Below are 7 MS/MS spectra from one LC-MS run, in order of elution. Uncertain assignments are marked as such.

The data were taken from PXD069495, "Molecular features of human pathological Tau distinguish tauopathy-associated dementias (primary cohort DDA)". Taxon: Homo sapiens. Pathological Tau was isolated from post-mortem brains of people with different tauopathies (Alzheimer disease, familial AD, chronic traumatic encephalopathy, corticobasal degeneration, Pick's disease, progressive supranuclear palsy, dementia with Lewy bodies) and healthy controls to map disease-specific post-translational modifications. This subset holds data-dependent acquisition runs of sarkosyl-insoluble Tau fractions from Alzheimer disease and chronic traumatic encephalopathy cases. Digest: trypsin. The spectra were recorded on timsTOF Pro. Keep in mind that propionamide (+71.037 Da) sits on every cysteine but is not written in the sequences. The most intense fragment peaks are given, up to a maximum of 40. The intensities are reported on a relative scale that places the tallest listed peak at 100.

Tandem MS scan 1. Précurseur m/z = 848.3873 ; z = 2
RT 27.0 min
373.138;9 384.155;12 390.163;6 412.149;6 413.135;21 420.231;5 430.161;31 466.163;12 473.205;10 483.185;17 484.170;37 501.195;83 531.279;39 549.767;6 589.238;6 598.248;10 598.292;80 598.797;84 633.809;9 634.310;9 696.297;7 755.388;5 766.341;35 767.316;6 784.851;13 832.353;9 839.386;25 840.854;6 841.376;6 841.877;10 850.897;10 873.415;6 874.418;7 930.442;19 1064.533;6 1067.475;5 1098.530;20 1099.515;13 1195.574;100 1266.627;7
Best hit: QDGEAPPAGPCAPATDK
How sure: 0.90
Fragment ions: y5 (531.28), y8 (873.42), y9 (930.44), y11 (1098.53), y11++ (549.77), y12 (1195.57), y12++ (598.29), y13 (1266.63), y13++ (633.81), b4 (430.16), b5 (501.20), b6 (598.25), b8 (766.34), b4-H2O (412.15), b4-NH3 (413.14), b5-H2O (483.19), b5-NH3 (484.17), precursor-H2O++ (839.39), int. DGEA (373.14), y12++ isotope (598.80), y13++ isotope (634.31), y8 isotope (874.42)

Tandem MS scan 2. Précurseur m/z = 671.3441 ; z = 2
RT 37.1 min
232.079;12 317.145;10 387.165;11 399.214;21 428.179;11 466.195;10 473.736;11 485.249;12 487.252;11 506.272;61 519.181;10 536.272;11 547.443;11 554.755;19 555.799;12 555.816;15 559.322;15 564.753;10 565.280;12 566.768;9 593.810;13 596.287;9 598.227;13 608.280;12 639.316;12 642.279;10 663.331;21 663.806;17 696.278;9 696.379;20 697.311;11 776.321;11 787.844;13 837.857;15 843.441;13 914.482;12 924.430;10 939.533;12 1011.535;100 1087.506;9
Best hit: GCVPAFHGVVER
How sure: 0.99
Fragment ions: y5 (559.32), y6 (696.38), y7 (843.44), y8 (914.48), y9 (1011.54), y9++ (506.27), y10++ (555.80), b2 (232.08)

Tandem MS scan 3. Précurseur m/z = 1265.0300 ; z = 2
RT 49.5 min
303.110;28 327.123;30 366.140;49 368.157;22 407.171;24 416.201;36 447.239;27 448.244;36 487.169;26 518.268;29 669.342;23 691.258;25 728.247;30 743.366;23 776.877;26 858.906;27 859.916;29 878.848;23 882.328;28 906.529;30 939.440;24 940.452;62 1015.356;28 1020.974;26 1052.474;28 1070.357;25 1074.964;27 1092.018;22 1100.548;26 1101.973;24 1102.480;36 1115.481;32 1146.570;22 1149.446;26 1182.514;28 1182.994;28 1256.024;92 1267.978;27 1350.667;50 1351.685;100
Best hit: QCLEDSDAGASNEYDSSPAAWNK
How sure: 0.60
Fragment ions: y3 (447.24), y4 (518.27), b2 (303.11), b3 (416.20), y6-NH3 (669.34), precursor-H2O++ (1256.02)

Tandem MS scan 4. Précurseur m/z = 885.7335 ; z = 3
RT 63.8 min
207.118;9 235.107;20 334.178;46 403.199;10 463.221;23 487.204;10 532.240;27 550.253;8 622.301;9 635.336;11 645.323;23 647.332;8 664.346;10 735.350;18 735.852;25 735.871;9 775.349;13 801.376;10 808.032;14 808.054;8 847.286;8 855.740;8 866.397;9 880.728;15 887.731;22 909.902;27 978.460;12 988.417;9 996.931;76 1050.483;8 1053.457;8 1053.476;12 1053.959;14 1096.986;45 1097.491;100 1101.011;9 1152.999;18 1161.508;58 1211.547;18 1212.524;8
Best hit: AYVESICSNNFDSFLHETHENK
How sure: 0.90
Fragment ions: y14++ (866.40), y15++ (909.90), y16++ (996.93), y17++ (1053.48), y18++ (1096.99), y19++ (1161.51), b2 (235.11), b3 (334.18), b4 (463.22), b5 (550.25), y16-NH3++ (988.42), y19-NH3++ (1153.00), b5-H2O (532.24), b6-H2O (645.32), y18++ isotope (1097.49)

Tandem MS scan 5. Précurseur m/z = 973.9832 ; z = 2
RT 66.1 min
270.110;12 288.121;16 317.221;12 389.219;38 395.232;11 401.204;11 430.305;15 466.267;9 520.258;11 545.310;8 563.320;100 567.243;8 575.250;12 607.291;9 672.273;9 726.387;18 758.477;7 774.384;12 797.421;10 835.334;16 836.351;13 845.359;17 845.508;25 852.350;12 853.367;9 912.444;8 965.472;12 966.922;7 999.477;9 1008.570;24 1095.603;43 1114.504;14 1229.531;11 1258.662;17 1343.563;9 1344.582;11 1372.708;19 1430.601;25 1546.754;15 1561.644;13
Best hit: GTEICNYSYSNTILAVK
How sure: 0.99
Fragment ions: y3 (317.22), y4 (430.31), y7 (758.48), y8 (845.51), y9 (1008.57), y10 (1095.60), y11 (1258.66), y12 (1372.71), y13 (1546.75), b3 (288.12), b4 (401.20), b5 (575.25), b7 (852.35), b3-H2O (270.11), b7-NH3 (835.33), precursor-NH3++ (965.47)

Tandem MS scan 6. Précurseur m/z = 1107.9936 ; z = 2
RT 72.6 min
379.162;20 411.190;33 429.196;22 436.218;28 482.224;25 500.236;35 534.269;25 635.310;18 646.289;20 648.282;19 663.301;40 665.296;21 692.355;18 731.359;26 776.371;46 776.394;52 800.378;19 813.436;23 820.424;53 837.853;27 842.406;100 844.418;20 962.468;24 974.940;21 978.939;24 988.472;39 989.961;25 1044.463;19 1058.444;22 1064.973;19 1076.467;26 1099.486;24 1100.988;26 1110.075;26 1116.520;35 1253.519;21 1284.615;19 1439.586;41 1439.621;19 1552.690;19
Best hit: EEGLAYIWM[Oxidation]PTPDM[Oxidation]STEGR
How sure: 0.90
Fragment ions: y11 (1253.52), y12 (1439.59), y13 (1552.69), y17++ (978.94), b4 (429.20), b5 (500.24), b6 (663.30), b7 (776.39), b8 (962.47), b4-H2O (411.19), b5-H2O (482.22), a6 (635.31), precursor-NH3++ (1099.49)

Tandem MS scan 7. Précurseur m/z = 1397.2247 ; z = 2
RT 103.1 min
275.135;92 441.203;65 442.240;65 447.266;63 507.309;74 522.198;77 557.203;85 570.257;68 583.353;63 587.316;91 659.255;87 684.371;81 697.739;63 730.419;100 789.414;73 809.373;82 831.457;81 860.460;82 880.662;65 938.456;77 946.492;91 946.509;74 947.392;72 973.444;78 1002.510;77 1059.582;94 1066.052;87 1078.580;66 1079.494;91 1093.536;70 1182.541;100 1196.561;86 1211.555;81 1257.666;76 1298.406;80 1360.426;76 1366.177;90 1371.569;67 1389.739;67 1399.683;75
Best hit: GM[Oxidation]GSTFIVQGVTLGAEGIISEFTPLPR
How sure: 0.60
Fragment ions: y5 (583.35), y6 (730.42), y8 (946.49), y9 (1059.58), b8 (809.37), b11 (1093.54), y24-H2O++ (1257.67)